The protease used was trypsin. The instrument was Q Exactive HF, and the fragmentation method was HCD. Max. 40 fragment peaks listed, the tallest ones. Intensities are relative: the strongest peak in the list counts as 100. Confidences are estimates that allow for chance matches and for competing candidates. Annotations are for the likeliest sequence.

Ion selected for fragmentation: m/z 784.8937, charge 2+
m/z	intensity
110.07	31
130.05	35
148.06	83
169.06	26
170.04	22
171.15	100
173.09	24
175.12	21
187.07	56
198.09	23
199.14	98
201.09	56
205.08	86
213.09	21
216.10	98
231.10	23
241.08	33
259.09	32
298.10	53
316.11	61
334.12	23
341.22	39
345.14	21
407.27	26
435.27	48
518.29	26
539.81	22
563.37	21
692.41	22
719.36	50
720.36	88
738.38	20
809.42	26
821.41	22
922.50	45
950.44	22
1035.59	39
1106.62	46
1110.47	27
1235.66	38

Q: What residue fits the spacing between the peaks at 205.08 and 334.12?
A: That is a gap of 129.04, so it matches glutamate (E) (residue mass 129.04).

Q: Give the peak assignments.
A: 148.06 (y1 +E), 205.08 (y2 +G), 334.12 (y3 +E), 199.14 (b2 +VV), 435.27 (b4 +VH), 563.37 (b5 +K), 692.41 (b6 +E), 922.50 (b8 +TE), 1035.59 (b9 +L), 518.29 (b9^2), 1106.62 (b10 +A), 1235.66 (b11 +E), 130.05 (y1-H2O), 187.07 (y2-H2O), 316.11 (y3-H2O), 171.15 (a2), 407.27 (a4), 173.09 (AE-CO internal), 201.09 (AE internal), 213.09 (ET-H2O internal), 231.10 (ET internal), 241.08 (EE-H2O internal), 259.09 (EE internal), 110.07 (imm. H)

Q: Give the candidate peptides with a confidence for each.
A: VVVHKETELAEEGE
Reliability: confident, 99%